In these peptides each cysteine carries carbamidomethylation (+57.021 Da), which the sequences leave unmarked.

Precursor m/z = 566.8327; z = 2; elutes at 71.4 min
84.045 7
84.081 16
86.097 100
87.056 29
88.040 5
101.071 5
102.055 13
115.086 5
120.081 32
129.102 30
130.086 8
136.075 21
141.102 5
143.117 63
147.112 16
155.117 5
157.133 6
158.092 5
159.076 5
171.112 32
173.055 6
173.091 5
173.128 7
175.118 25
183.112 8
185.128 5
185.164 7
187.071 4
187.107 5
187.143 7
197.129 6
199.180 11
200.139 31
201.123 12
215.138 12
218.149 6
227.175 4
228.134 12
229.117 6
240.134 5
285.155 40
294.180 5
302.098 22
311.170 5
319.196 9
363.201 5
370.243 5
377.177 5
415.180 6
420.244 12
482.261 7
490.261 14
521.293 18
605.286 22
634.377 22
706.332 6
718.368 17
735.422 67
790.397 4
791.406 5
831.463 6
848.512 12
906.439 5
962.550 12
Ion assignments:
  147.112 y1 +K
  218.149 y2 +A
  319.196 y3 +T
  420.244 y4 +T
  521.293 y5 +T
  634.377 y6 +I
  735.422 y7 +T
  848.512 y8 +I
  962.550 y9 +N
  171.112 b2 +GL
  285.155 b3 +N
  129.102 y1-H2O
  130.086 y1-NH3
  200.139 y2-H2O
  201.123 y2-NH3
  482.261 b5-NH3
  143.117 a2
  173.091 internal TA
  187.143 internal IT-CO
  197.129 internal IT-H2O
  215.138 internal IT
  228.134 internal LN
  84.081 Imm-K-NH3
  86.097 Imm-L/I
  87.056 Imm-N
Leading candidate: GLNITITTTAK 99%
PTMs: none
Mass error: +0.8 ppm
Intensity explained: 63%
Cleavages seen: 9 of 10
Order not shown by the fragments: G1-L2

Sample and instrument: Digestion of the proteins employed trypsin. Recorded with HCD fragmentation (instrument: Q Exactive Plus).